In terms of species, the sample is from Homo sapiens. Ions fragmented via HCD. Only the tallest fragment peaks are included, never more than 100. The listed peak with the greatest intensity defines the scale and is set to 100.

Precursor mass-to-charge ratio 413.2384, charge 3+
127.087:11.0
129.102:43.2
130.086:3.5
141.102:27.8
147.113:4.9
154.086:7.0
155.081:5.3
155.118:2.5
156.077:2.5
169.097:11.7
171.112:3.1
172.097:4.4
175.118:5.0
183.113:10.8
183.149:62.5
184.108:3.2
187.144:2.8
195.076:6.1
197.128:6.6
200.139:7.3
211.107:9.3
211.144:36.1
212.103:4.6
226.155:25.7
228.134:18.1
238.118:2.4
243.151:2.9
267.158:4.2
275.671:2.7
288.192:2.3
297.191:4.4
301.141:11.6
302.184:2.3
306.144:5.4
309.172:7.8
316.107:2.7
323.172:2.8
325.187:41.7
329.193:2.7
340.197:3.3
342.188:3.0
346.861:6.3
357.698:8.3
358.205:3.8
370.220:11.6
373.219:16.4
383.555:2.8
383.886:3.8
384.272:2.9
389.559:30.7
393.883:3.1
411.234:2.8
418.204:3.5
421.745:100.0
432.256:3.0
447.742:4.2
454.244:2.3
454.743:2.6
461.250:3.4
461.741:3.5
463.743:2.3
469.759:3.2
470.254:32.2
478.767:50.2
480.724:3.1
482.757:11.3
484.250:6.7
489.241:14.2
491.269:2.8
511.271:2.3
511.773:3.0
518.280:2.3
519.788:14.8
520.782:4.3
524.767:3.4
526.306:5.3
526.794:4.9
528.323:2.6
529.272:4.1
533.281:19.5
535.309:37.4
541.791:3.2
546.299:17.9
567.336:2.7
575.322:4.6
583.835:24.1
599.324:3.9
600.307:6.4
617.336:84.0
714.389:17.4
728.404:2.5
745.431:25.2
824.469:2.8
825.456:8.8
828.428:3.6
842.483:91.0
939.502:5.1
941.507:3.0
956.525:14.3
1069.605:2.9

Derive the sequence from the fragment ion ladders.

For the precursor at m/z 413.2384 in charge state 3+, the neutral mass is 1236.693 Da.

y ladder, starting at 19.018 for water plus a proton, read from the C-terminus:
y1 147.113: +128.095 = K
y3 432.256: +285.143 = maybe E + R, or V + W; order not shown
y4 546.299: +114.043 = N
y5 617.336: +71.037 = A
y6 745.431: +128.095 = K
y7 842.483: +97.052 = P
y8 956.525: +114.042 = N
y9 1069.605: +113.080 = L/I
Last y ion to MH+: 168.10 = maybe A + P; order not shown

The steps fix <gap 168.10>LNPKAN<gap 285.143>K, where a mass stands for residues that they leave open. Leu and Ile weigh the same, so both are written L.

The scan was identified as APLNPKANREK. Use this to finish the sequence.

168.10 Da is AP, whose residues add up to 168.090.
285.143 Da is RE, whose residues add up to 285.144.
Calculated mass 1236.694 Da; observed 1236.693 Da.

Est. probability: 99%
Peak labels:
421.75 y_7^2
842.48 y_7
617.34 y_5
183.15 internal PL-CO
478.77 y_8^2
129.10 y_1-H2O
325.19 internal PLN
535.31 y_9^2
211.14 internal PL
470.25 y_8-NH3^2
389.56 y_10^3
141.10 a_2
226.16 internal PK
745.43 y_6
583.84 y_10^2
228.13 internal LN
546.30 y_4
373.22 y_6^2
956.53 y_8
169.10 b_2
825.46 y_7-NH3
309.17 y_5^2
200.14 internal KA
600.31 y_5-NH3
526.31 y_9-H2O^2
939.50 y_8-NH3
526.79 y_9-NH3^2
147.11 y_1
575.32 y_10-NH3^2
212.10 internal NP
297.19 internal PKA
529.27 y_4-NH3
599.32 y_5-H2O
130.09 y_1-NH3
340.20 internal NPK
184.11 internal NP-CO
469.76 y_8-H2O^2
342.19 internal ANR
432.26 y_3
1069.61 y_9
411.23 internal NPKA
824.47 y_7-H2O
567.34 internal PKANR
728.40 y_6-NH3
302.18 b_6-H2O^2